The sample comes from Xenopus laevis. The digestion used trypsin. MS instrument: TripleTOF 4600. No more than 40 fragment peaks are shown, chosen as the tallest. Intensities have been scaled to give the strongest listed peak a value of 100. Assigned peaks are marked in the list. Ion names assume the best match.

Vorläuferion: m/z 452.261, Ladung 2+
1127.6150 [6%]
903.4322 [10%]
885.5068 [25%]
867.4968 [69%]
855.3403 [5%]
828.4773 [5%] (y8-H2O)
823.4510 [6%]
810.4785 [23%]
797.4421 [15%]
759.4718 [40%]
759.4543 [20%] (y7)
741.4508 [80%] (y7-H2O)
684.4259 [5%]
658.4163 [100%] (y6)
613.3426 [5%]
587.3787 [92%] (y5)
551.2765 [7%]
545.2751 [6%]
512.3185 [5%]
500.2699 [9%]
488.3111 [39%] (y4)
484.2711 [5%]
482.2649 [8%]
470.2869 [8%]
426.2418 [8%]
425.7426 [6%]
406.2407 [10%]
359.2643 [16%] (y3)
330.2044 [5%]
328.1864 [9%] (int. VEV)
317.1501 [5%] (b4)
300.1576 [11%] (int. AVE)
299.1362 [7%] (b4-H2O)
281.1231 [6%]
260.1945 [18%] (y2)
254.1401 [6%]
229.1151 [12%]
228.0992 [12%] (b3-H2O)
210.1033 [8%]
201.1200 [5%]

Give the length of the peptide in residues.
A total of 9 residues.

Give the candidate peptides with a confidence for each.
GSTAVEVLK (near certain)

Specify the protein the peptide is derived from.
Solute carrier family 25 member 3 (slc25a3.S, A0A974D971), residues 294 to 302 (shared; other genes: 1).